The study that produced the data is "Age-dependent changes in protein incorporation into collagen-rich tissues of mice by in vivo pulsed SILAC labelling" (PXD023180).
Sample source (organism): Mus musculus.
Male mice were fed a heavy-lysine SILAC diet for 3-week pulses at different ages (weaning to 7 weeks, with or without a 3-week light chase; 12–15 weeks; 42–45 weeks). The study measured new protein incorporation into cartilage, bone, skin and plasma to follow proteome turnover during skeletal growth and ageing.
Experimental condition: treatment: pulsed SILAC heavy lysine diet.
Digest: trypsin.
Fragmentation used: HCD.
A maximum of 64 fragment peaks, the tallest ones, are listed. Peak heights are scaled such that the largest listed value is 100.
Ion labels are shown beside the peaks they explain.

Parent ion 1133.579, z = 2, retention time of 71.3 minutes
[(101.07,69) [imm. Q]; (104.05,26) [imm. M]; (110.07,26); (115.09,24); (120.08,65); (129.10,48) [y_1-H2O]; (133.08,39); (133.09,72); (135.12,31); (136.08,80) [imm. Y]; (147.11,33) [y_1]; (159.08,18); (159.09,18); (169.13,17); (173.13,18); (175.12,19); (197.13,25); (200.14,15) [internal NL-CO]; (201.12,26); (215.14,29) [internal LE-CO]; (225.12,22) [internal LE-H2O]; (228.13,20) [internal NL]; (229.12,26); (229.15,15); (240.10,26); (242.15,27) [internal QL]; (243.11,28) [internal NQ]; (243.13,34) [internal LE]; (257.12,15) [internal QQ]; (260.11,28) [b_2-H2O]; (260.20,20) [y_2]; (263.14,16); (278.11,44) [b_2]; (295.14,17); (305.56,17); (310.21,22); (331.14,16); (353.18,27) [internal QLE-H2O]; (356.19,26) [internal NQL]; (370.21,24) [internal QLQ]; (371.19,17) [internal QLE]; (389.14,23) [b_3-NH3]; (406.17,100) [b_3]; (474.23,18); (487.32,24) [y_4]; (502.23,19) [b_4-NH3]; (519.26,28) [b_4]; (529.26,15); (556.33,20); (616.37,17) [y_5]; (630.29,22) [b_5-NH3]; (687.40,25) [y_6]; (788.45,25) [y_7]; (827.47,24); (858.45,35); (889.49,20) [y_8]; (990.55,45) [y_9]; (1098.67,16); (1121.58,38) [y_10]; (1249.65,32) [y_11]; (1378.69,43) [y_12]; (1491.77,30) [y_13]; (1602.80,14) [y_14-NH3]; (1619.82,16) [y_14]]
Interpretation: YNQLQQLEQMTTTAENLLK (0.99)
Formula: C97H160N26O34S | Share of listed intensity explained: 63% | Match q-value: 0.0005 | Source protein: Dystrophin (Dmd, P11531) | Residues: 838-856 | Organism: Mus musculus | Precursor neutral mass: 2265.143 Da